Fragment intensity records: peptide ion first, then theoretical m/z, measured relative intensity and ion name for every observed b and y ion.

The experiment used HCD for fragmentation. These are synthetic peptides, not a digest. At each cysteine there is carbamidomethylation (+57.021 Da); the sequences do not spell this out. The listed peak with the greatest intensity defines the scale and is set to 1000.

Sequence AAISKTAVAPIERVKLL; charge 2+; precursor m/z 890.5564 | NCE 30
132.102 64 y1+, 143.081 303 b2+, 256.166 646 b3+, 343.198 1000 b4+, 373.281 185 y3+
572.340 736 b6+, 628.450 480 y5+, 643.377 432 b7+, 719.461 148 y13++, 742.446 281 b8+
757.493 219 y6+, 813.483 144 b9+

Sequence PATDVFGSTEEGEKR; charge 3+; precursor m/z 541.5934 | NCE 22
152.111 43 y2++, 169.097 260 b2+, 175.119 49 y1+, 245.143 32 y4++, 270.145 42 b3+
303.214 96 y2+, 385.172 58 b4+, 424.709 32 y7++, 484.240 148 b5+, 489.278 52 y4+
496.736 101 y9++, 570.270 219 y10++, 618.321 55 y5+, 619.804 136 y11++, 677.318 183 y12++
727.842 1000 y13++, 747.363 91 y6+, 763.360 388 y14++

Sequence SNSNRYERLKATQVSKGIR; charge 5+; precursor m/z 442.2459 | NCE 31
175.119 392 y1+, 202.082 161 b2+, 237.163 73 y4++, 263.164 27 y7+++, 280.679 188 y5++
288.203 75 y2+, 330.214 103 y6++, 345.224 902 y3+, 394.243 38 y7++, 444.767 66 y8++
452.953 49 y12+++, 473.319 402 y4+, 474.248 54 b12+++, 550.321 67 y14+++, 560.352 1000 y5+
659.420 192 y6+, 678.368 50 b18+++

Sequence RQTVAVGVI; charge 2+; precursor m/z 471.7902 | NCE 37
132.102 251 y1+, 231.170 35 y2+, 243.145 19 b4++, 278.664 28 b5++, 285.167 10 b2+
288.192 5 y3+, 328.198 7 b6++, 386.215 26 b3+, 485.283 83 b4+, 556.320 447 b5+
655.389 92 b6+, 712.410 1000 b7+, 811.478 82 b8+

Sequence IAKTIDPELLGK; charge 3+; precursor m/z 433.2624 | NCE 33
147.113 426 y1+, 185.128 197 b2+, 204.134 842 y2+, 313.223 77 b3+, 317.218 593 y3+
321.695 61 b6++, 328.703 540 y6++, 414.271 121 b4+, 430.302 633 y4+, 527.355 97 b5+
557.329 113 y10++, 559.345 298 y5+, 592.848 99 y11++, 642.382 219 b6+, 656.398 1000 y6+
771.425 189 y7+, 868.477 74 b8+, 884.509 97 y8+, 985.556 334 y9+

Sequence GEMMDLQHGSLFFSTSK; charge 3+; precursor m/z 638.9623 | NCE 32
147.113 260 y1+, 187.071 1000 b2+, 234.145 340 y2+, 318.112 234 b3+, 335.193 189 y3+
422.225 348 y4+, 555.783 467 y10++, 569.293 365 y5+, 619.812 55 y11++, 676.354 254 y12++
716.361 283 y6+, 733.867 790 y13++, 799.388 926 y14++, 829.445 76 y7+, 864.908 685 y15++
916.477 144 y8+, 973.499 673 y9+, 1110.558 569 y10+, 1238.616 65 y11+

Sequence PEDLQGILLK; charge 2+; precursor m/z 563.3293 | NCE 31
147.113 1000 y1+, 227.103 397 b2+, 260.197 297 y2+, 342.130 299 b3+, 373.281 192 y3+
455.214 230 b4+, 543.386 186 y5+, 583.272 133 b5+, 671.445 220 y6+, 784.529 146 y7+
866.462 180 b8+, 899.556 759 y8+, 1028.599 572 y9+

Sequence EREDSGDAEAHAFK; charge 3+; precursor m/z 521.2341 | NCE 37
147.113 217 y1+, 251.642 125 y4++, 286.151 55 b2+, 287.161 109 y5++, 294.181 169 y2+
309.130 12 b5++, 337.641 16 b6++, 351.682 28 y6++, 365.218 296 y3+, 387.201 114 y7++
395.154 33 b7++, 415.194 28 b3+, 430.673 11 b8++, 444.714 23 y8++, 495.194 31 b9++
502.277 220 y4+, 530.221 326 b4+, 573.314 350 y5+, 599.242 205 b11++, 617.253 134 b5+
634.761 42 b12++, 674.274 260 b6+, 702.357 192 y6+, 708.295 21 b13++, 773.394 122 y7+
789.301 1000 b7+, 860.338 231 b8+, 888.421 51 y8+, 945.442 25 y9+, 989.381 161 b9+
1060.418 232 b10+

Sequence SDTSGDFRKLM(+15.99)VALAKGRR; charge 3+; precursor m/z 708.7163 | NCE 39
175.119 1000 y1+, 203.066 476 b2+, 258.672 50 y4++, 294.190 73 y5++, 304.114 126 b3+
331.220 14 y2+, 350.732 77 y6++, 386.251 57 y7++, 388.242 99 y3+, 435.785 43 y8++
516.336 108 y4+, 554.275 18 b10++, 587.374 163 y5+, 627.793 16 b11++, 700.458 113 y6+
771.495 80 y7+, 781.477 22 y13++, 866.364 22 b8+, 994.459 30 b9+

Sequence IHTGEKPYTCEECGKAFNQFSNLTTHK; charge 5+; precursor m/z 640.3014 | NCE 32
147.113 130 y1+, 193.113 10 y3++, 243.637 14 y4++, 251.150 1000 b2+, 284.172 328 y2+
300.179 26 y5++, 333.682 11 b6++, 352.198 134 b3+, 357.201 51 y6++, 382.208 16 b7++
385.219 206 y3+, 400.717 92 y7++, 409.219 20 b4+, 463.740 39 b8++, 474.251 63 y8++
486.267 466 y4+, 514.264 31 b9++, 538.262 54 b5+, 594.279 77 b10++, 599.351 239 y5+
621.278 52 b16+++, 658.801 88 b11++, 666.357 47 b6+, 670.301 89 b17+++, 708.316 211 b18+++
713.394 329 y6+, 723.322 76 b12++, 724.326 50 y18+++, 751.002 56 b19+++, 800.426 612 y7+
803.337 32 b13++, 831.848 51 b14++, 895.895 23 b15++, 947.495 96 y8+, 1005.971 23 y17++

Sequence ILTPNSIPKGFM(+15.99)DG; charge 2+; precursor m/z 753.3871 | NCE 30
191.066 45 y2+, 227.175 684 b2+, 328.223 212 b3+, 338.102 62 y3+, 542.192 31 y5+
589.779 382 y11++, 626.351 20 b6+, 640.303 152 y12++, 670.286 30 y6+, 767.339 1000 y7+
880.423 85 y8+, 967.455 119 y9+, 1081.498 92 y10+, 1178.551 312 y11+, 1279.599 76 y12+